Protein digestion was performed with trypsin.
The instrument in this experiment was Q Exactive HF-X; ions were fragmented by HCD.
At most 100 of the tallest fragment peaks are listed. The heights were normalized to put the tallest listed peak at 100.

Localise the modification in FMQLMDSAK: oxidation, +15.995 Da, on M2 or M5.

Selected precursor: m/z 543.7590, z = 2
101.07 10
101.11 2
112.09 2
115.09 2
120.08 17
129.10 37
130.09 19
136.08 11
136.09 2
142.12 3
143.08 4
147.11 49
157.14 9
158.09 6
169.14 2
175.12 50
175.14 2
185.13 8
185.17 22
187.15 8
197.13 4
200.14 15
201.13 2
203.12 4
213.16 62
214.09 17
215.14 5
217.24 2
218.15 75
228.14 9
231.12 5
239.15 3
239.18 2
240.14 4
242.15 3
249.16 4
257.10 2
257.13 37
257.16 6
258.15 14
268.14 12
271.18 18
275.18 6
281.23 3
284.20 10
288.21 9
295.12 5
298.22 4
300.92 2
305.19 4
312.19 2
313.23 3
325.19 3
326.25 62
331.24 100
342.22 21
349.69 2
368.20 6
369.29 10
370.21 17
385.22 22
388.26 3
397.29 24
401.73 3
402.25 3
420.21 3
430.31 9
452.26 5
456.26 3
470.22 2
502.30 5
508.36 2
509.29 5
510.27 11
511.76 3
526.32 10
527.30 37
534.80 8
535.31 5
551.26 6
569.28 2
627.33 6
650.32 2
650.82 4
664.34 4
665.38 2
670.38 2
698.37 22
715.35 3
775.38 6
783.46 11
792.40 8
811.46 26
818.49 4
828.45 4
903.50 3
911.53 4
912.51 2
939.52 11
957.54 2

With the modification at M2, the peptide reads FM[Oxidation]QLMDSAK. A modification at M2 accounts for b(2) at 295.12, y(5) at 551.26 and y(7) at 792.40, whereas one at M5 does not.

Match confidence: 0.99
Marked peaks:
immonium Q	101.07
immonium K	101.11
immonium F	120.08
y(1)-H2O	129.10
y(1)-NH3	130.09
y(1)	147.11
y(2)-H2O	200.14
y(2)-NH3	201.13
y(2)	218.15
b(2)-CH4SO	231.12
b(2)	295.12
y(3)	305.19
y(4)	420.21
y(8)++	470.22
p-CH4SO++	511.76
y(5)	551.26
y(6)	664.34
y(7)-NH3	775.38
y(7)	792.40